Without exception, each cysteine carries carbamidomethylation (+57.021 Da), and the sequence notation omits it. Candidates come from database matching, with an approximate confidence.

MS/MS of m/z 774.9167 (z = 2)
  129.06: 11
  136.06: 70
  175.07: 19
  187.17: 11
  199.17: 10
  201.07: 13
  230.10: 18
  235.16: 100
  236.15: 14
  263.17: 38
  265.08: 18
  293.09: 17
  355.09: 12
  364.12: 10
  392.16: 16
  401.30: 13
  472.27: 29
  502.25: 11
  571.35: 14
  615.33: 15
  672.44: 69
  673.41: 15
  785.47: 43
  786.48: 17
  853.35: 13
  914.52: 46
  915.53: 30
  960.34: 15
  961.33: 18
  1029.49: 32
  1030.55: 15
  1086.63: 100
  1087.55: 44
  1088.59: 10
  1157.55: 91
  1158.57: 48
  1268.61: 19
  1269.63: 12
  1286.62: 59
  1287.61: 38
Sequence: VYEAGDEITVALLR
Assignment confidence: secure, 99%
Monoisotopic mass: 1547.8195 Da; Intensity explained: 84%; Bonds covered: 11 of 13
Interpreted peaks:
  129.06: 11 "?"
  136.06: 70 "immonium Y"
  175.07: 19 "y1"
  187.17: 11 "?"
  199.17: 10 "?"
  201.07: 13 "?"
  230.10: 18 "?"
  235.16: 100 "a2"
  236.15: 14 "?"
  263.17: 38 "b2"
  265.08: 18 "?"
  293.09: 17 "?"
  355.09: 12 "?"
  364.12: 10 "a3"
  392.16: 16 "b3"
  401.30: 13 "y3"
  472.27: 29 "y4"
  502.25: 11 "b5-H2O"
  571.35: 14 "y5"
  615.33: 15 "?"
  672.44: 69 "y6"
  673.41: 15 "y6 M+1"
  785.47: 43 "y7"
  786.48: 17 "y7 M+1"
  853.35: 13 "?"
  914.52: 46 "y8"
  915.53: 30 "y8 M+1"
  960.34: 15 "b9-H2O"
  961.33: 18 "?"
  1029.49: 32 "y9"
  1030.55: 15 "y9 M+1"
  1086.63: 100 "y10"
  1087.55: 44 "y10 M+1"
  1088.59: 10 "?"
  1157.55: 91 "y11"
  1158.57: 48 "y11 M+1"
  1268.61: 19 "y12-H2O"
  1269.63: 12 "?"
  1286.62: 59 "y12"
  1287.61: 38 "y12 M+1"

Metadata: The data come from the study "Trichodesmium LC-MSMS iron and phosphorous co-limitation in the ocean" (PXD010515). The sample was prepared from Trichodesmium erythraeum IMS101. Conditions of this sample: strain: IMS101. For digestion, trypsin was used. Instrument used: Orbitrap Fusion. Low-resolution MS/MS; allow 0.5 m/z on fragment masses.